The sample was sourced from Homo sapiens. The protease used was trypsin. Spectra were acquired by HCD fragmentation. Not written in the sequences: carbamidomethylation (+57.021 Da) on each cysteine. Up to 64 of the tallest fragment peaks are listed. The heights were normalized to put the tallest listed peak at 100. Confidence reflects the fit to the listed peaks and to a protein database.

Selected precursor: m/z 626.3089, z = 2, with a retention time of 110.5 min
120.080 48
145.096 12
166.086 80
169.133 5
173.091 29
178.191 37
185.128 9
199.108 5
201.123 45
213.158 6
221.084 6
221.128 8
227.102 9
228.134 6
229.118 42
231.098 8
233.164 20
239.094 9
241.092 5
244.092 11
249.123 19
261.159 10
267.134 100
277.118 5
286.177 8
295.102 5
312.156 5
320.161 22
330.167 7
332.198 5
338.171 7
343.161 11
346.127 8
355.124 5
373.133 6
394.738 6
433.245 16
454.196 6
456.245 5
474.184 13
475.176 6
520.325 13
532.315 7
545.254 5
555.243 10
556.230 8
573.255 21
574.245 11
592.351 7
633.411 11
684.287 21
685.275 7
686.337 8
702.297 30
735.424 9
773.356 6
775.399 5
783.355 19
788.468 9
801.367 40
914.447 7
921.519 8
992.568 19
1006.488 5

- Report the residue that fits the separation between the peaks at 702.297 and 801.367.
  Between the peaks lies a gap of 99.070, matching valine (V), for which the residue mass is 99.068.

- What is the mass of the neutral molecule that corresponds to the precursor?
  1250.603 Da, where the mass equals 2 times (m/z − 1.00728).

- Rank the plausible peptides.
  1. VETEDQVLATF (prob. 99%)

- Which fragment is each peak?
  166.086: y1
267.134: y2
338.171: y3
229.118: b2
330.167: b3
574.245: b5
702.297: b6
801.367: b7
914.447: b8
249.123: y2-H2O
320.161: y3-H2O
433.245: y4-H2O
532.315: y5-H2O
775.399: y7-H2O
1006.488: y9-NH3
312.156: b3-H2O
556.230: b5-H2O
684.287: b6-H2O
685.275: b6-NH3
783.355: b7-H2O
201.123: a2
145.096: internal AT-CO
173.091: internal AT
185.128: internal LA
213.158: internal VL
228.134: internal QV
231.098: internal ET
244.092: internal DQ
286.177: internal LAT
343.161: internal DQV
346.127: internal TED
355.124: internal EDQ-H2O
373.133: internal EDQ
456.245: internal DQVL
474.184: internal TEDQ
120.080: Imm-F